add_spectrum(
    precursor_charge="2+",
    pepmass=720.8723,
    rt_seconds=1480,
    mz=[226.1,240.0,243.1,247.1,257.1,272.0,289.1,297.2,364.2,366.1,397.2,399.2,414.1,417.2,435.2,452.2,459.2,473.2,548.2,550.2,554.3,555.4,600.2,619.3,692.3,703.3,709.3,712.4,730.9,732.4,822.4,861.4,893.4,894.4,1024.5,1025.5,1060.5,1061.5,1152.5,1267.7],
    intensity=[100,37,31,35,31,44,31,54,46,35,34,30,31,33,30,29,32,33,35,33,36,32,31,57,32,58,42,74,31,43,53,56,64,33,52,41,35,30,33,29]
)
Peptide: [Gln->pyro-Glu]-QLRAQEIAMQNR
Confidence in the match: 99%
Mods: cyclisation to pyroglutamate on the N-terminus
Chemical formula: C59H101N21O19S
Precursor error: -0.2 ppm
Explained intensity: 48%
Cleavages seen: 8 of 11
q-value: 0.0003
Order not fixed by the main ion series: Q1-R3, N11-R12
Assigned peaks: 289.1 (y2); 364.2 (b3-NH3); 399.2 (y3-H2O); 417.2 (y3); 435.2 (b4-NH3); 452.2 (b4); 548.2 (y4); 619.3 (y5); 709.3 (b6); 732.4 (y6); 822.4 (b7); 861.4 (y7); 893.4 (b8); 894.4 (b8 M+1); 1024.5 (b9); 1025.5 (b9 M+1); 1060.5 (y9); 1061.5 (y9 M+1); 1152.5 (b10)

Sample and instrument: Source organism: Homo sapiens. Experimental condition: strain: HEK293A; material: cells; genotype: co-transfected NTD-RRP1B and CTD-PP1g split TurboID; treatment: biotin labeling; time: 4 h biotin labeling; extract: streptavidin affinity purification, on-bead digestion. Protease used: trypsin. Acquisition details: instrument LTQ Orbitrap, fragmentation HCD. MS2 resolution: low (0.5 m/z tolerance).